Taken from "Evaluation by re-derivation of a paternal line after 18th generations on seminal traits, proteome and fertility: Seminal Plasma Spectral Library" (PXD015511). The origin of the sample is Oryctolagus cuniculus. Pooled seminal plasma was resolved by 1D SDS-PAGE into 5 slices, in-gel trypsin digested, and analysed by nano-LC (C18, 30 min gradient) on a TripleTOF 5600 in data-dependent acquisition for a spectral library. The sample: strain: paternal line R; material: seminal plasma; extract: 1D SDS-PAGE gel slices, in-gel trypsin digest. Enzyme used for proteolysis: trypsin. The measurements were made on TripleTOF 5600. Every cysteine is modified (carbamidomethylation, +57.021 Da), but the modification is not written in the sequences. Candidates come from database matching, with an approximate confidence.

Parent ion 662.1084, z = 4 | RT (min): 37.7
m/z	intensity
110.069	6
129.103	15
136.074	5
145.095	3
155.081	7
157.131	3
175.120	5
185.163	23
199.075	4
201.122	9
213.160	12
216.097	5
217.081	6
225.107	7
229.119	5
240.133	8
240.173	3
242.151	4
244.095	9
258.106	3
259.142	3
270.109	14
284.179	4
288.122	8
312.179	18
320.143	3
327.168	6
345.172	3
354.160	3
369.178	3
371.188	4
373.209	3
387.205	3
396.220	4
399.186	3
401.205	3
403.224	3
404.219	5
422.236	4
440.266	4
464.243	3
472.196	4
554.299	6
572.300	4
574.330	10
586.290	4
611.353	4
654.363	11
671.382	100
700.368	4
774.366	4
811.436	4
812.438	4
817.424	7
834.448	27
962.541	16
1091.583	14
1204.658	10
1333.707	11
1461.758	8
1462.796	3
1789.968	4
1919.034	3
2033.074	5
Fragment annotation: 175.120 y1 +R, 404.219 y3 +QT, 574.330 y5 +GI, 671.382 y6 +P, 834.448 y7 +Y, 962.541 y8 +K, 1091.583 y9 +E, 1204.658 y10 +L, 1333.707 y11 +E, 1461.758 y12 +Q, 1789.968 y15 +SKL, 1919.034 y16 +E, 2033.074 y17 +N, 213.160 b2 +VL, 259.142 y2-NH3, 387.205 y3-NH3, 654.363 y6-NH3, 817.424 y7-NH3, 185.163 a2, 155.081 internal-PG, 201.122 internal-DI-CO, 216.097 internal-NE-CO, 217.081 internal-TD, 229.119 internal-DI, 242.151 internal-LQ, 244.095 internal-NE, 258.106 internal-QE, 401.205 internal-LATD, 136.074 imm. Y
Peptide call: VLATDINESKLQELEKYPGIQTR
Posterior probability: 99%
PTMs: none
Calculated monoisotopic mass: 2644.4072 Da
Error: -1.0 ppm
Backbone bonds with an ion: 14 of 22
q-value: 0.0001
Protein: Dehydrogenase/reductase SDR family member 6 (BDH2, G1SDV3)
Location: 33-55
Stretches of unproven order: V1-L2, A3-I6, S9-L11, G19-I20, Q21-T22